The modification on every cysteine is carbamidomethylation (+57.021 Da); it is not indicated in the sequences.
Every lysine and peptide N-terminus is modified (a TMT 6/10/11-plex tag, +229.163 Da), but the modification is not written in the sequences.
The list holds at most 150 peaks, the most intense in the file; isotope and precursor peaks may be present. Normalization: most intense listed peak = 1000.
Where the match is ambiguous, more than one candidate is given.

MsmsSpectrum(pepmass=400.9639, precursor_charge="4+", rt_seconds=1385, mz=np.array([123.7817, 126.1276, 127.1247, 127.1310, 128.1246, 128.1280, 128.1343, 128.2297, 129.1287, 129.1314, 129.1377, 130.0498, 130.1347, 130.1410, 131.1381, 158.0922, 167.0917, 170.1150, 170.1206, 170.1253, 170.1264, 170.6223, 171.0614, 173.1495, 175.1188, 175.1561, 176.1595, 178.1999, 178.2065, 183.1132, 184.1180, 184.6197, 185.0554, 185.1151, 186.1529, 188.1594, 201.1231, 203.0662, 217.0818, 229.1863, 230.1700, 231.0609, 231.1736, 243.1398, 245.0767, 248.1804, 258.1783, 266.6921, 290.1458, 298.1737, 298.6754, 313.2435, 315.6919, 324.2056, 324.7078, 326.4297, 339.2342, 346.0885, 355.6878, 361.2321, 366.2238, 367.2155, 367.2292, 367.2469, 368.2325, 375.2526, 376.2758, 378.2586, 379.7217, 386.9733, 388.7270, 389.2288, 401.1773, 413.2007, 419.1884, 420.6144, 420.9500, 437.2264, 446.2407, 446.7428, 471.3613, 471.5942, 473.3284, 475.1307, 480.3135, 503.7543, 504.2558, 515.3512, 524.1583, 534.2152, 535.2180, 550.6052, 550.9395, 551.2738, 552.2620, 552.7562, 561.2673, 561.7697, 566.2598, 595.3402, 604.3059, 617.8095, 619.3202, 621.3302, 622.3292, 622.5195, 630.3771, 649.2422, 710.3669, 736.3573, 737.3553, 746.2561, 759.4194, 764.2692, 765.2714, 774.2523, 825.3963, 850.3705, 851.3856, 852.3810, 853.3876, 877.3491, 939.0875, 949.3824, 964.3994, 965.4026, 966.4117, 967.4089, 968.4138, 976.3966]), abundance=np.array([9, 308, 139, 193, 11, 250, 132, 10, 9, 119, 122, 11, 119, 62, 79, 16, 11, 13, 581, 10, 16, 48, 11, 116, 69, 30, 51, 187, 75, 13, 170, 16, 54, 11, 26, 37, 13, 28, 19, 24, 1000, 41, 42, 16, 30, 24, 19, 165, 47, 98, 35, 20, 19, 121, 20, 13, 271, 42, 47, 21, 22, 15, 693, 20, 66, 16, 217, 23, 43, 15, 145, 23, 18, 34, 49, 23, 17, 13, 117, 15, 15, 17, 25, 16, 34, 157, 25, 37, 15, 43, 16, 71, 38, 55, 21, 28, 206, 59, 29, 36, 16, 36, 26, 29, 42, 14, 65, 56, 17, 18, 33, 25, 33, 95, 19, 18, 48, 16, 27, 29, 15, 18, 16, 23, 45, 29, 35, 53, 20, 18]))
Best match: HLDDDEDRK (99%)
Mods: only the fixed ones; Precursor error: +0.4 ppm; Share of listed intensity explained: 67%; Cleavages seen: 8 of 8; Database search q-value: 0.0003; From protein: Protein CASC3 (Casc3, Q8K3W3); Residues: 166-174; Precursor neutral mass: 1599.826 Da; Stretches of unproven order: none
Fragment matches: 126.13 = reporter ion, 127.12 = reporter ion, 127.13 = reporter ion, 128.12 = reporter ion, 128.13 = reporter ion, 128.13 = reporter ion, 129.13 = reporter ion, 129.13 = reporter ion, 129.14 = reporter ion, 130.13 = reporter ion, 130.14 = reporter ion, 131.14 = reporter ion, 184.12 = b1(2+), 184.62 = b1(2+) iso1, 203.07 = DD-28 internal, 217.08 = DE-28 internal, 230.17 = whole tag, 231.06 = DD internal, 231.17 = whole tag iso1, 245.08 = DE internal, 258.18 = y2-17(2+), 266.69 = y2(2+), 298.17 = b3(2+), 298.68 = b3(2+) iso1, 315.69 = y3-17(2+), 324.21 = y3(2+), 324.71 = y3(2+) iso1, 339.23 = a1, 346.09 = DDD internal, 355.69 = b4(2+), 367.23 = b1, 368.23 = b1 iso1, 376.28 = y1, 379.72 = y4-18(2+), 388.73 = y4(2+), 389.23 = y4(2+) iso1, 401.18 = EDR internal, 413.20 = b5(2+), 446.24 = y5(2+), 446.74 = y5(2+) iso1, 475.13 = DDDE internal, 480.31 = b2, 503.75 = y6(2+), 504.26 = y6(2+) iso1, 515.35 = y2-17, 552.26 = y7-18(2+), 552.76 = y7-17(2+), 561.27 = y7(2+), 561.77 = y7(2+) iso1, 595.34 = b3, 617.81 = y8(2+), 630.38 = y3-17, 710.37 = b4, 759.42 = y4-17, 825.40 = b5

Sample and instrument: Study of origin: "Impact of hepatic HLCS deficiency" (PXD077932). The sample was taken from Mus musculus. Sample details: run type: fraction series; material: liver; genotype: Hlcs floxed; time: 24 h fasted; tmt mix: eGFP-injected control and iCre-injected Hlcs liver knockout; fraction: 9. Digested with trypsin. The fragmentation method was HCD, and the measurements were made on Orbitrap Fusion Lumos.